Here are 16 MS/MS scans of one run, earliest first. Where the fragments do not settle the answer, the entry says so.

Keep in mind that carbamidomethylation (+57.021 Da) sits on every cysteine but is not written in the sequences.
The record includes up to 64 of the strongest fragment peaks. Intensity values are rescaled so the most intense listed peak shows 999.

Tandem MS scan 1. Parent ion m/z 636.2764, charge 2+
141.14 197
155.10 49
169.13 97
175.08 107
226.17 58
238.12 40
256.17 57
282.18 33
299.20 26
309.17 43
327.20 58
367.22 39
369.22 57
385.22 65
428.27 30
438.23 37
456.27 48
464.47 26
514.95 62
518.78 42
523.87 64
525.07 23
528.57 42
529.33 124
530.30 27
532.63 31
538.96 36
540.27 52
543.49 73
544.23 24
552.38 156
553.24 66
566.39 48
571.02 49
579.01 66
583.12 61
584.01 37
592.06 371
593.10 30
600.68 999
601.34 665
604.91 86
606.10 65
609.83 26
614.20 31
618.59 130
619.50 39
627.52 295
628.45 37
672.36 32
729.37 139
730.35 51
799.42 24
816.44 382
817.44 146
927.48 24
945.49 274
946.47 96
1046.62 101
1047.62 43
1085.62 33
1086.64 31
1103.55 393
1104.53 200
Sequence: APGTESEACGHR [99%]
PTMs: only the fixed ones
Intensity explained: 69%
Bonds covered: 10 of 11
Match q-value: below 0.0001
Protein: Heat shock protein HSP21 (HSP21, A0A125YS40)
Observed mass: 1270.538 Da
Matched peaks: 600.68 = y11 2+ | 1103.55 = y10 | 816.44 = y7 | 592.06 = y11-H2O 2+ | 627.52 = p-H2O 2+ | 945.49 = y8 | 1104.53 = y10 M+1 | 141.14 = a2 | 552.38 = y10 2+ | 817.44 = y7 M+1 | 729.37 = y6 | 529.33 = y4 | 175.08 = y1 | 1046.62 = y9 | 169.13 = b2 | 946.47 = y8 M+1 | 523.87 = y9 2+ | 327.20 = b4 | 226.17 = b3 | 369.22 = y3 | 730.35 = y6 M+1 | 456.27 = b5 | 309.17 = b4-H2O | 1047.62 = y9 M+1 | 438.23 = b5-H2O | 1085.62 = y10-H2O | 672.36 = b7 | 428.27 = a5 | 530.30 = y4 M+1 | 299.20 = a4 | 799.42 = y7-NH3 | 927.48 = y8-H2O

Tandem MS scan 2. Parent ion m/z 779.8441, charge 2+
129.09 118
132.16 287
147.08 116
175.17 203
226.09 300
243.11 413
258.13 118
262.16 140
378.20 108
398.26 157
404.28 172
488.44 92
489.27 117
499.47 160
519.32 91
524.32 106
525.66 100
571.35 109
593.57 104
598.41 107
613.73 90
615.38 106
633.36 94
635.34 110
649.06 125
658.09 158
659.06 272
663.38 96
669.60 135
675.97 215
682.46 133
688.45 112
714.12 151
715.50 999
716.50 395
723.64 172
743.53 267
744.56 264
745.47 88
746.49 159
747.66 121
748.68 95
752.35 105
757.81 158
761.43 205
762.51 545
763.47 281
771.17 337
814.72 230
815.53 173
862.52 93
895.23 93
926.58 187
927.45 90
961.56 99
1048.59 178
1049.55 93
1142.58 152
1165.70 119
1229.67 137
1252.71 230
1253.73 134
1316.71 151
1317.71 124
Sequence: NQSSSEYQM(ox)NVQK [99%]
PTMs: oxidation on M9
Intensity explained: 27%
Bonds covered: 7 of 12
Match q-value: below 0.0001
Protein: Perforin-like protein PLP1 (PLP1, S8F8Y9)
Observed mass: 1557.674 Da
Matched peaks: 243.11 = b2 | 771.17 = p-H2O 2+ | 226.09 = b2-NH3 | 659.06 = y11 2+ | 926.58 = y7 | 746.49 = y6-NH3 | 1142.58 = y9 | 1316.71 = y11 | 1229.67 = y10 | 1317.71 = y11 M+1 | 129.09 = y1-H2O | 258.13 = y2-NH3 | 147.08 = y1 | 635.34 = y5 | 615.38 = b6-H2O or y10 2+ | 633.36 = b6 | 488.44 = y4 | 927.45 = y7 M+1

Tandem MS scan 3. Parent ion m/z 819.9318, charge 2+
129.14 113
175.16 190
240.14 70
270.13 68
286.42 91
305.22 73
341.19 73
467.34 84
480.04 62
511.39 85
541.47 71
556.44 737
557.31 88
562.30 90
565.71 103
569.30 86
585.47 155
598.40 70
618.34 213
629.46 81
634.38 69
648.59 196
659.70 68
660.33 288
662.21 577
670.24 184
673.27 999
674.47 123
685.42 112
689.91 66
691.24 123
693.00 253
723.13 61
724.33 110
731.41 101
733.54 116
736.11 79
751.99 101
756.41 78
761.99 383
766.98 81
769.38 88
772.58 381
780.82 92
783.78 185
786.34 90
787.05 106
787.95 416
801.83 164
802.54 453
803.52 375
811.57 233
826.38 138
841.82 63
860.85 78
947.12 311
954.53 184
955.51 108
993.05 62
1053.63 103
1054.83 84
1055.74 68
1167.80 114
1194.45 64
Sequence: GGKETLVQTTGPHGTR [70%]
Observed mass: 1637.849 Da
Matched peaks: 175.16 = y1 | 954.53 = y9 | 585.47 = b12 2+ | 826.38 = y8 | 685.42 = b7 | 955.51 = y9 M+1 | 1053.63 = y10 | 569.30 = b6-NH3 | 634.38 = y12 2+ | 689.91 = y13-H2O 2+

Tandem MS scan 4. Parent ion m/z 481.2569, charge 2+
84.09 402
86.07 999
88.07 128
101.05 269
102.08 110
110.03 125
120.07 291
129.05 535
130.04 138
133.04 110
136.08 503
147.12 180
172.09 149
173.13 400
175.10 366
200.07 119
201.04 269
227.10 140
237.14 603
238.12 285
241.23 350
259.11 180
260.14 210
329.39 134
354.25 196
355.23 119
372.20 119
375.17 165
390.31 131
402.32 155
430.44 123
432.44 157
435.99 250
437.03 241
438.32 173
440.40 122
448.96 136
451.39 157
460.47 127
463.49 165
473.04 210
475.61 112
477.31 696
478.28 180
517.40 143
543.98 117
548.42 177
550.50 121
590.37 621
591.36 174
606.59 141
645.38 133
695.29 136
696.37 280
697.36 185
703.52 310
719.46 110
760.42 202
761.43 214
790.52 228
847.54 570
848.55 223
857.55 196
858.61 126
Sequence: NGSLISQSR [99%]
PTMs: none
Intensity explained: 35%
Bonds covered: 7 of 8
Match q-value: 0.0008
Protein: Centrosomal protein of 44 kDa (TGME49_313790, S8G2T0)
Observed mass: 960.499 Da
Matched peaks: 86.07 = Imm-L/I | 477.31 = y4 | 590.37 = y5 | 847.54 = y8 | 175.10 = y1 | 241.23 = b3-H2O | 703.52 = y6 | 790.52 = y7 | 848.55 = y8 M+1 | 354.25 = b4-H2O | 259.11 = b3 | 478.28 = y4 M+1 | 591.36 = y5 M+1 | 172.09 = b2 | 390.31 = y3

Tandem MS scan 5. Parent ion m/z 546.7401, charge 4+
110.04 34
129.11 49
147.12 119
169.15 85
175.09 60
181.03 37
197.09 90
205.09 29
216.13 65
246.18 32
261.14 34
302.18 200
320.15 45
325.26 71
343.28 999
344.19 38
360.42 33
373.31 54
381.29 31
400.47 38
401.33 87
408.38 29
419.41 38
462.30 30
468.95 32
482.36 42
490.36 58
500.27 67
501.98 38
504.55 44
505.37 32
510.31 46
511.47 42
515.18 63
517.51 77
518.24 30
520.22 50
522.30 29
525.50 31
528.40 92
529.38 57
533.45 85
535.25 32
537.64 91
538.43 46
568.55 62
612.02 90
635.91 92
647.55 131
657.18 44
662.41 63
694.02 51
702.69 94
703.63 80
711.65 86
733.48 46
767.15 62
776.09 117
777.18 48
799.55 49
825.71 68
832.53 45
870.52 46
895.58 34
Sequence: SQDGM(ox)VEQASHQAHEATADR [99%]
PTMs: oxidation on M5
Intensity explained: 41%
Bonds covered: 13 of 19
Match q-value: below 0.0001
Protein: Signal recognition particle receptor subunit beta (TGME49_264440, S8GH99)
Observed mass: 2182.931 Da
Matched peaks: 343.28 = y3-H2O | 647.55 = y12 2+ | 776.09 = y14 2+ | 612.02 = y11 2+ | 711.65 = y13 2+ | 533.45 = y5 | 216.13 = b2 | 662.41 = y6 | 568.55 = y10 2+ | 175.09 = y1 | 799.55 = y7 | 870.52 = y8 | 110.04 = Imm-H | 535.25 = b5 | 462.30 = y4

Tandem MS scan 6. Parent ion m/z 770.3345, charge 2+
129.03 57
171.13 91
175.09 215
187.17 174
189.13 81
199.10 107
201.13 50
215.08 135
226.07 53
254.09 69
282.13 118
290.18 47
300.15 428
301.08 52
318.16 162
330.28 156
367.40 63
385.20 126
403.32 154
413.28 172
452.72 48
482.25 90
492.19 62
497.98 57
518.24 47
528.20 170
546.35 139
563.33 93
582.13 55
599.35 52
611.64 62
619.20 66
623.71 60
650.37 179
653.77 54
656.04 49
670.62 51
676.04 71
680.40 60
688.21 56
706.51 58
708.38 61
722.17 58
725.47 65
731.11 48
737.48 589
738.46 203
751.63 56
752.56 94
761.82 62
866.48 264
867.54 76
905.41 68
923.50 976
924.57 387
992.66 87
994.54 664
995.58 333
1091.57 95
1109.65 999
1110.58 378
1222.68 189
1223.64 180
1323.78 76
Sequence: ESTLDAGESSCLDR [99%]
PTMs: only the fixed ones
Intensity explained: 74%
Bonds covered: 11 of 13
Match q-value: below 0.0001
Protein: Mitochondrial import inner membrane translocase subunit (TGME49_215390, S8GDE0)
Observed mass: 1538.654 Da
Matched peaks: 1109.65 = y10 | 923.50 = y8 | 994.54 = y9 | 737.48 = y6 | 300.15 = b3-H2O | 924.57 = y8 M+1 | 1110.58 = y10 M+1 | 995.58 = y9 M+1 | 866.48 = y7 | 175.09 = y1 | 738.46 = y6 M+1 | 1222.68 = y11 | 1223.64 = y11 M+1 | 650.37 = y5 | 413.28 = b4-H2O | 528.20 = b5-H2O | 318.16 = b3 | 403.32 = y3 | 546.35 = b5 | 199.10 = b2-H2O | 1091.57 = y10-H2O | 563.33 = y4 | 189.13 = a2 | 867.54 = y7 M+1 | 1323.78 = y12 | 905.41 = y8-H2O | 497.98 = y9 2+ | 599.35 = b6-H2O

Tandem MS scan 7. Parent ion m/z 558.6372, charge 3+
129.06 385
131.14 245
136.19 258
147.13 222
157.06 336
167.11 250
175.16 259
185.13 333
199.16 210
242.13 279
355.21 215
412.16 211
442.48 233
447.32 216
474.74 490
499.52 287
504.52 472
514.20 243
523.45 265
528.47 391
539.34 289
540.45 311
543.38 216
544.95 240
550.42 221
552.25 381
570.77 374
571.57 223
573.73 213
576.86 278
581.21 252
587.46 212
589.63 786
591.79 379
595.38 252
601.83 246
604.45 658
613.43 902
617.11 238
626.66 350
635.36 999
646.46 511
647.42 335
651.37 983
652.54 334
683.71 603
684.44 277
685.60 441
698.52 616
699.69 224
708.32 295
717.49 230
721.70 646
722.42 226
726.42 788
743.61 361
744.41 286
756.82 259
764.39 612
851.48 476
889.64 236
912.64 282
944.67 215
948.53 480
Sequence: NSRPASLPSIFGDGKK [99%]
PTMs: none
Intensity explained: 28%
Bonds covered: 6 of 15
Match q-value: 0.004
Protein: Zinc finger protein (TGME49_201220, A0A125YV87)
Observed mass: 1672.890 Da
Matched peaks: 651.37 = y6 | 613.43 = b6 | 726.42 = b7 | 764.39 = y7 or b15 2+ | 474.74 = y9 2+ | 948.53 = y9 | 851.48 = y8 | 652.54 = y6 M+1 | 708.32 = b7-H2O | 576.86 = b11-H2O 2+ | 595.38 = b6-H2O | 147.13 = y1 | 447.32 = y4 | 412.16 = b8 2+

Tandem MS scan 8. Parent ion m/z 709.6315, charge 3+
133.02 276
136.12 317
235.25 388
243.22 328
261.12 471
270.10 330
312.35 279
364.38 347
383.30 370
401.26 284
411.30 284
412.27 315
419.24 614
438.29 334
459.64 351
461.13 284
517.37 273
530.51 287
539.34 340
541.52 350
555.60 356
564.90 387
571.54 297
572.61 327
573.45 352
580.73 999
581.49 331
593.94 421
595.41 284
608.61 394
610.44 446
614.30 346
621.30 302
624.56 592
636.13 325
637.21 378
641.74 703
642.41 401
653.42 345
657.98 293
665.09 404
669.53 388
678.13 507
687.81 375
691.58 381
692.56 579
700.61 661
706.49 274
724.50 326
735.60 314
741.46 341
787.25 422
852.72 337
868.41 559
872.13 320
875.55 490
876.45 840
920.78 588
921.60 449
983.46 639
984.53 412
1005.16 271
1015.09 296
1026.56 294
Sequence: QVTVEALENCDCCEGTGGK [90%]
PTMs: only the fixed ones
Intensity explained: 15%
Bonds covered: 5 of 18
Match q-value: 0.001
Protein: DnaJ C terminal region domain-containing protein (TGME49_253650, S8GIX3)
Observed mass: 2125.873 Da
Matched peaks: 983.46 = y9 | 419.24 = y5 | 868.41 = y8 | 261.12 = y3 | 741.46 = b7 | 243.22 = y3-H2O | 572.61 = y10 2+ or b10 2+ | 411.30 = b4-NH3 | 401.26 = y5-H2O

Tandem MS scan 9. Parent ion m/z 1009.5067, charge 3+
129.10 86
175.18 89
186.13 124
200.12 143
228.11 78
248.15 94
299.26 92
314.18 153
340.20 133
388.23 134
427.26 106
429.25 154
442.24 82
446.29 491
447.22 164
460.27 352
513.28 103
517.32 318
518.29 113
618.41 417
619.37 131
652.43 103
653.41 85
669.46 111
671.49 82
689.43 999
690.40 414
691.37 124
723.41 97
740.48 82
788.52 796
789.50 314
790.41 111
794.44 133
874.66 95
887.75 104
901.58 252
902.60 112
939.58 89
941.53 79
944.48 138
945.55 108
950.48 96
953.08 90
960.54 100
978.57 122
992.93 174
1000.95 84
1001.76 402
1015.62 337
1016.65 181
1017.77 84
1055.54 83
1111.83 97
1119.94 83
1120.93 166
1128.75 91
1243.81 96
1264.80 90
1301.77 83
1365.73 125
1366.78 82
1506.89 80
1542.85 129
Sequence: ANLQNQAAKPDTLSSDEDLNLVATAPSSR [99%]
PTMs: none
Intensity explained: 61%
Bonds covered: 16 of 28
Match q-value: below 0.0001
Protein: Guanylate-binding protein (TGME49_310220, S8G3K6)
Observed mass: 3025.498 Da
Matched peaks: 689.43 = y7 | 788.52 = y8 | 446.29 = y4 | 618.41 = y6 | 690.40 = y7 M+1 | 1015.62 = y10 | 517.32 = y5 | 789.50 = y8 M+1 | 901.58 = y9 | 1016.65 = y10 M+1 | 447.22 = y4 M+1 | 429.25 = y4-NH3 | 794.44 = b8-NH3 | 619.37 = y6 M+1 | 1365.73 = b13 | 186.13 = b2 | 518.29 = y5 M+1 | 902.60 = y9 M+1 | 669.46 = b6 | 427.26 = b4 | 652.43 = b6-NH3 | 723.41 = b7-NH3 | 1243.81 = y12 or y24 2+ | 299.26 = b3 | 1128.75 = y11 | 175.18 = y1 | 939.58 = b9 | 740.48 = b7 | 1366.78 = b13 M+1

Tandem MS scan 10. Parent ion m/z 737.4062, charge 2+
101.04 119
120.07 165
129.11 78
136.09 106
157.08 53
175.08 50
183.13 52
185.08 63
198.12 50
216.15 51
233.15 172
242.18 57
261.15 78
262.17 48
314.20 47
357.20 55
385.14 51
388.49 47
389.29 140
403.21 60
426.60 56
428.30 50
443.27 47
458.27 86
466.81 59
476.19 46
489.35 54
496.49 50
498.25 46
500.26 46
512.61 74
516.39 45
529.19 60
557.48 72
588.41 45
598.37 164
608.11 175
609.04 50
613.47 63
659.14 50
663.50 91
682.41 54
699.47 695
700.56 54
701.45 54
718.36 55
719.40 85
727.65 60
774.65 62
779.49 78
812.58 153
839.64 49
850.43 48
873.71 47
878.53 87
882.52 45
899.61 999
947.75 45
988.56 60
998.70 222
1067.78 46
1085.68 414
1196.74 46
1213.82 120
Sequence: FLQSVSLPINEAR [99%]
PTMs: none
Intensity explained: 57%
Bonds covered: 8 of 12
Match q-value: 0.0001
Protein: Uncharacterized protein (TGME49_274160, S8F5F5)
Observed mass: 1472.798 Da
Matched peaks: 899.61 = y8 | 699.47 = y6 | 1085.68 = y10 | 998.70 = y9 | 233.15 = a2 | 598.37 = y11-H2O 2+ | 812.58 = y7 | 389.29 = b3 | 1213.82 = y11 | 458.27 = b4-H2O | 261.15 = b2 | 557.48 = b5-H2O | 357.20 = y3-H2O | 682.41 = y6-NH3 | 700.56 = y6 M+1 | 489.35 = y4 | 175.08 = y1 | 476.19 = b4 | 1196.74 = y11-NH3 | 882.52 = y8-NH3

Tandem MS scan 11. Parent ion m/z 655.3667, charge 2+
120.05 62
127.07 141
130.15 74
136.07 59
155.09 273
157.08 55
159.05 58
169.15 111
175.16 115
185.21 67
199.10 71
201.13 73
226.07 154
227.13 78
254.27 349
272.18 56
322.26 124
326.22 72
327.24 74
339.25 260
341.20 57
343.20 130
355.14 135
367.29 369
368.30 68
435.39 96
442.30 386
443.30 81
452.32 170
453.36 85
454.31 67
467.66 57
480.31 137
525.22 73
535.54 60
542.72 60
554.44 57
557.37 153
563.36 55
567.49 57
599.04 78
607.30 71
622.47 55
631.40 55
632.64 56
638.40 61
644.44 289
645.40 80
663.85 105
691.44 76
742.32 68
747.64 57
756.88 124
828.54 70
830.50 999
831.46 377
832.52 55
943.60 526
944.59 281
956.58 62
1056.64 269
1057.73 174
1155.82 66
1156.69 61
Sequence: GPVLIWSDVPAR [99%]
PTMs: none
Intensity explained: 69%
Bonds covered: 9 of 11
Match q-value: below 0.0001
Protein: Uncharacterized protein (TGME49_284620, S8FB83)
Observed mass: 1308.719 Da
Matched peaks: 830.50 = y7 | 943.60 = y8 | 442.30 = y4 | 831.46 = y7 M+1 | 367.29 = b4 | 254.27 = b3 | 644.44 = y6 | 944.59 = y8 M+1 | 155.09 = b2 | 1056.64 = y9 | 339.25 = a4 | 1057.73 = y9 M+1 | 452.32 = a5 | 226.07 = a3 | 557.37 = y5 | 127.07 = a2 | 480.31 = b5 | 343.20 = y3 | 175.16 = y1 | 443.30 = y4 M+1 | 645.40 = y6 M+1 | 326.22 = y3-NH3 | 368.30 = b4 M+1 | 1155.82 = y10 | 1156.69 = y10 M+1 | 159.05 = Imm-W | 157.08 = y1-H2O

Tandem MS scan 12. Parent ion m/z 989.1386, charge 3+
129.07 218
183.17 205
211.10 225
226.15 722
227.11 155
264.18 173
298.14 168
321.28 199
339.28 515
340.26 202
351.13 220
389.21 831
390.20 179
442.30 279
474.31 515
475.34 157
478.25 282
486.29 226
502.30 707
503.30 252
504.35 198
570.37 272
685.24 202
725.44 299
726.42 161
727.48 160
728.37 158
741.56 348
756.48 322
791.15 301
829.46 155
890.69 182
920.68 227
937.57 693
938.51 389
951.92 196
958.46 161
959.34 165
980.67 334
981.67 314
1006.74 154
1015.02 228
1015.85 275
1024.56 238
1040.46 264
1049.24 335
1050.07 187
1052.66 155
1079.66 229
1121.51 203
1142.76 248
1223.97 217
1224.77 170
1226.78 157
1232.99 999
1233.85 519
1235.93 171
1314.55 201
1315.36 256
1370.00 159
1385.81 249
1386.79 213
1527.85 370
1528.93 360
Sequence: LPQYPAATYPQNHVFWDPDTKQWY [90%]
PTMs: none
Intensity explained: 42%
Bonds covered: 9 of 23
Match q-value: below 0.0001
Protein: Microtubule associated protein SPM1 (SPM1, S8F1Y1)
Observed mass: 2964.394 Da
Matched peaks: 1232.99 = y20 2+ | 502.30 = b4 | 937.57 = y7 | 339.28 = b3 | 474.31 = a4 | 938.51 = y7 M+1 | 741.56 = b13 2+ | 791.15 = b14 2+ | 725.44 = y5 | 478.25 = y3-H2O | 503.30 = b4 M+1 | 1385.81 = y10 | 1015.02 = b17 2+ | 211.10 = b2 | 1386.79 = y10 M+1 | 183.17 = a2 | 1121.51 = b19 2+ | 1314.55 = y21 2+ | 321.28 = b3-H2O | 1235.93 = b21 2+ | 726.42 = y5 M+1 | 1226.78 = b21-H2O 2+ | 1052.66 = y8

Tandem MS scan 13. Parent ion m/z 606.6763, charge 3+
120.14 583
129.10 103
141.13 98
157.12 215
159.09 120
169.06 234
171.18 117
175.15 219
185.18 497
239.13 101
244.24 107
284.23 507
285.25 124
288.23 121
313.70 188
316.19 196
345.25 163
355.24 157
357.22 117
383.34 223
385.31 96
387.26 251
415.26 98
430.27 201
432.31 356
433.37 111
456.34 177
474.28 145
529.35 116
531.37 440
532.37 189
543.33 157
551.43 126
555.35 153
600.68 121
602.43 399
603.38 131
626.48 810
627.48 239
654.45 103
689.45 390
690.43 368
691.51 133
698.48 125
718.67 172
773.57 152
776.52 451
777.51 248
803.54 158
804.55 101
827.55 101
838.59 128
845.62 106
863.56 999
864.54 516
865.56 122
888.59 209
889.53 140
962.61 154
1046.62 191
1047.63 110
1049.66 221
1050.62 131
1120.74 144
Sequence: LAVVPAFASVSSSAVSGLR [99%]
PTMs: none
Intensity explained: 56%
Bonds covered: 16 of 18
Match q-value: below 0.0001
Protein: Apicomplexan specific, related protein (TGME49_223790, S8G5H2)
Observed mass: 1817.007 Da
Matched peaks: 863.56 = y9 | 120.14 = Imm-F | 864.54 = y9 M+1 | 284.23 = b3 | 185.18 = b2 | 776.52 = y8 | 531.37 = y5 | 602.43 = y6 | 689.45 = y7 | 432.31 = y4 | 777.51 = y8 M+1 | 383.34 = b4 | 1049.66 = y11 | 175.15 = y1 | 157.12 = y1-H2O or a2 | 532.37 = y5 M+1 | 718.67 = y15 2+ | 345.25 = y3 | 962.61 = y10 | 1120.74 = y12 | 1050.62 = y11 M+1 | 603.38 = y6 M+1 | 551.43 = b6 | 698.48 = b7 | 288.23 = y2 | 433.37 = y4 M+1 | 415.26 = y4-NH3

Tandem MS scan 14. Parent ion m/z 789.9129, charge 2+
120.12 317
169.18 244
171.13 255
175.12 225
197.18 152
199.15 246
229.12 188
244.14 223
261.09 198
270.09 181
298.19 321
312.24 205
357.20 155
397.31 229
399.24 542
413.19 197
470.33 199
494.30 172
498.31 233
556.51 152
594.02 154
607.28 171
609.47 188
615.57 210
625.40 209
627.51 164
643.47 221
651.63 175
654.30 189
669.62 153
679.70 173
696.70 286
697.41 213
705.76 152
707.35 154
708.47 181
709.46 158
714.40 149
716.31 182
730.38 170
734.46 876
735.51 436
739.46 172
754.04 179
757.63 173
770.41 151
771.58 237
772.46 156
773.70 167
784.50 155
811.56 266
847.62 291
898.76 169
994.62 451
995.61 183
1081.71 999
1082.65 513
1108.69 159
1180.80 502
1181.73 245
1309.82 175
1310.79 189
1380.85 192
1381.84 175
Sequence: TPAEVSFLPFSVER [99%]
PTMs: none
Intensity explained: 49%
Bonds covered: 9 of 13
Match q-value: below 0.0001
Protein: 50S ribosomal protein L13, putative (TGME49_225240, A0A125YJY5)
Observed mass: 1577.811 Da
Matched peaks: 1081.71 = y9 | 734.46 = y6 | 399.24 = b4 | 1082.65 = y9 M+1 | 1180.80 = y10 | 994.62 = y8 | 735.51 = y6 M+1 | 120.12 = Imm-F | 847.62 = y7 | 171.13 = a2 | 199.15 = b2 | 1181.73 = y10 M+1 | 498.31 = b5 | 175.12 = y1 | 470.33 = a5 | 1380.85 = y12 | 995.61 = y8 M+1 | 270.09 = b3 | 1381.84 = y12 M+1 | 1309.82 = y11 | 739.46 = y13 2+ | 714.40 = b7-H2O

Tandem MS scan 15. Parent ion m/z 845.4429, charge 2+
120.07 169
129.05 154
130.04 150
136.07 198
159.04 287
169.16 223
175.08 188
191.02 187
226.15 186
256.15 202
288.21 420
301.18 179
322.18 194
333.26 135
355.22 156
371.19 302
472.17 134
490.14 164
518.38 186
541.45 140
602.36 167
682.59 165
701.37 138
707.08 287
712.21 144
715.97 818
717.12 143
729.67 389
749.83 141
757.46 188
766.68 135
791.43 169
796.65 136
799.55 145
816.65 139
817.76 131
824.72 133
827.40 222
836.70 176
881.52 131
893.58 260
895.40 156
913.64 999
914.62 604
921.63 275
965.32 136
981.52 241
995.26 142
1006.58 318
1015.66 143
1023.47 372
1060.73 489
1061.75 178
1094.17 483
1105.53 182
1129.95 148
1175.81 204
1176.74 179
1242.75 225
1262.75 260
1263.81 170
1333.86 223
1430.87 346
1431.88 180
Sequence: SATPASDFPTLNSLLR [99%]
PTMs: none
Intensity explained: 43%
Bonds covered: 10 of 15
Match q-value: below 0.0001
Protein: Protein phosphatase 2C domain-containing protein (TGME49_275840, S8FDW9)
Observed mass: 1688.871 Da
Matched peaks: 913.64 = y8 | 715.97 = y13 2+ | 914.62 = y8 M+1 | 1060.73 = y9 | 288.21 = y2 | 1430.87 = y13 | 159.04 = b2 | 1262.75 = y11 | 1333.86 = y12 | 1175.81 = y10 | 175.08 = y1 | 1431.88 = y13 M+1 | 1176.74 = y10 M+1 | 1061.75 = y9 M+1 | 836.70 = p-H2O 2+ | 1263.81 = y11 M+1 | 120.07 = Imm-F | 602.36 = y5 or a7 | 799.55 = y7-NH3 | 816.65 = y7 | 766.68 = y14 2+

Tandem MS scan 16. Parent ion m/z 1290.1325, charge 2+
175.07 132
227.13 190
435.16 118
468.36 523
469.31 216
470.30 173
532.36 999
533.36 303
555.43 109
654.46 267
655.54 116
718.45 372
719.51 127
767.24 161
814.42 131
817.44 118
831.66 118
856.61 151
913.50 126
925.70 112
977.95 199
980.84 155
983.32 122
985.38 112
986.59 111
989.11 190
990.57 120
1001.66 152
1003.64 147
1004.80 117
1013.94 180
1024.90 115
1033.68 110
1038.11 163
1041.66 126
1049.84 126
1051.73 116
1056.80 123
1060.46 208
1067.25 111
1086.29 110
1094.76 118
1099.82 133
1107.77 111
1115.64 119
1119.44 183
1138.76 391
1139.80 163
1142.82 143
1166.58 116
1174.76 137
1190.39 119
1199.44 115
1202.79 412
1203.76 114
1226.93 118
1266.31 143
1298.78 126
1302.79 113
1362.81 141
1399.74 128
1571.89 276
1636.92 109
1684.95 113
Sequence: LLLGWTM(ox)LGDTCPQCVSVPLM(ox)R [99%]
PTMs: oxidation on M7 and oxidation on M21
Intensity explained: 31%
Bonds covered: 10 of 21
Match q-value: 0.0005
Protein: Sjogren's syndrome/scleroderma autoantigen 1 (Autoantigen p27) protein (TGME49_212260, S8GEK6)
Observed mass: 2578.250 Da
Matched peaks: 532.36 = y4 | 1202.79 = y10 | 718.45 = y6 | 533.36 = y4 M+1 | 227.13 = b2 | 1001.66 = b9 | 1362.81 = y11 | 175.07 = y1 | 719.51 = y6 M+1 | 817.44 = y7 | 435.16 = y3 | 831.66 = b7 | 1203.76 = y10 M+1 | 555.43 = a5

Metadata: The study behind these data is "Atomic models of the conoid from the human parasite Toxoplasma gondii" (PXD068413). The sample derives from Toxoplasma gondii. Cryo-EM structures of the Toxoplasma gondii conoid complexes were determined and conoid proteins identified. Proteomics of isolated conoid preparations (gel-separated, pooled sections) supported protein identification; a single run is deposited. Protein digestion was performed with trypsin. The measurements were made on Orbitrap Eclipse. Fragments were measured at unit resolution, so match them within 0.5 m/z.